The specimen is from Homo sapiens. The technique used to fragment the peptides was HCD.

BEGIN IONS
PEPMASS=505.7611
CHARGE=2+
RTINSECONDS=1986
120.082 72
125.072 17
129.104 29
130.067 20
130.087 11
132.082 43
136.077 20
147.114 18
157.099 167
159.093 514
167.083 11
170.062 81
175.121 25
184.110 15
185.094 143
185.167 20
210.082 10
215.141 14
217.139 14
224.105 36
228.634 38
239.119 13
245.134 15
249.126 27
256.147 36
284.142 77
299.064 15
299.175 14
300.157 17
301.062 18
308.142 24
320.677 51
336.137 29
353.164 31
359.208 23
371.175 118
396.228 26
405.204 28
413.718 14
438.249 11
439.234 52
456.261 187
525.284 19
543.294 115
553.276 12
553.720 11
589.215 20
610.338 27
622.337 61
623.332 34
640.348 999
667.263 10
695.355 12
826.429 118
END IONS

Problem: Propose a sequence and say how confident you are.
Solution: {"SPWPSPPSR": "firm"}

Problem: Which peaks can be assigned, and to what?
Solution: a2 (157.099), immonium W (159.093), b2-H2O (167.083), y1 (175.121), b2 (185.094), y4++ (228.634), internal-PW-CO (256.147), internal-PW (284.142), y6++ (320.677), b3-H2O (353.164), y3 (359.208), b3 (371.175), y7-NH3++ (405.204), y7++ (413.718), y4-H2O (438.249), y4-NH3 (439.234), y4 (456.261), y5-H2O (525.284), y5 (543.294), y6-H2O (622.337), y6 (640.348), y7 (826.429)

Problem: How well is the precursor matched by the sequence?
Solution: The m/z should be 505.7563 in theory, so the error is +9.4 ppm.

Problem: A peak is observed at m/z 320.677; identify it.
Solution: The ion observed at m/z 320.677 is y6++. It represents the last 6 residues (PSPPSR), charge 2+.

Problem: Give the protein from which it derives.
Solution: WD repeat and SOCS box-containing protein 2 (WSB2, Q9NYS7), residues 100 to 108.

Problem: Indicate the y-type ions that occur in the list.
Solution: y1, y3, y4, y5, y6 and y7.